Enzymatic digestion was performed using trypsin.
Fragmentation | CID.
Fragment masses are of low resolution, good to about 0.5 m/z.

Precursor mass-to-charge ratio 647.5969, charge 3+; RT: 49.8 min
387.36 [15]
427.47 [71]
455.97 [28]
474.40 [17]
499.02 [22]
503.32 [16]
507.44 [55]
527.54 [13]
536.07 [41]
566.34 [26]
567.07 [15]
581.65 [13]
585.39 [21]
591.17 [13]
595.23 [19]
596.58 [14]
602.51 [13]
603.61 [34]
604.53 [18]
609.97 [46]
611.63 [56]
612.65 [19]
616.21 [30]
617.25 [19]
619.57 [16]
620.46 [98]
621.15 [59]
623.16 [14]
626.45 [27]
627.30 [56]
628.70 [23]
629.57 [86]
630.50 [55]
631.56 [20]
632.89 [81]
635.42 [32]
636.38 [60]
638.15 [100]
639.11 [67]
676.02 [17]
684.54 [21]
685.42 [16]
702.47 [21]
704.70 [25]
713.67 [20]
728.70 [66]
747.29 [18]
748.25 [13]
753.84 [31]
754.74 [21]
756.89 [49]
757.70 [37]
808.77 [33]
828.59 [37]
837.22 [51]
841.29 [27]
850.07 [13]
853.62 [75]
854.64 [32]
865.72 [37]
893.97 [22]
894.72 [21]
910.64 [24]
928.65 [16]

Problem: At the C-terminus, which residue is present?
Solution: Arginine (R)

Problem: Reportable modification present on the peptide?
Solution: Yes. Reportable: carbamidomethylation on C4, carbamidomethylation on E6, carbamidomethylation on C9 and carbamidomethylation on C13.

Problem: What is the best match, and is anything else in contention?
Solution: GPNC(cam)SE(cam)PEC(cam)PGNC(cam)HLR
Confidence in the match: 85%
Not ruled out: another sequence or form (15%)

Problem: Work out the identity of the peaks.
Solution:
ion	m/z
y8^2	507.44
y4	585.39
y10^2	620.46
y11^2	713.67
y12^2	756.89
y13^2	837.22
y7	853.62
y7 13C	854.64
y14^2	893.97

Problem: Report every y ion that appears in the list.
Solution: y4, y7, y8, y10, y11, y12, y13 and y14.

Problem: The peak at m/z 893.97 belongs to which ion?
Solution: The peak at m/z 893.97 belongs to y14^2, i.e. the last 14 residues (NCSEPECPGNCHLR), charge 2+.

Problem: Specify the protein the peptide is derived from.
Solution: Tenascin (TNC, P24821), residues 182 to 197.

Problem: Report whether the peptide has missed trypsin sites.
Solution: No missed cleavages.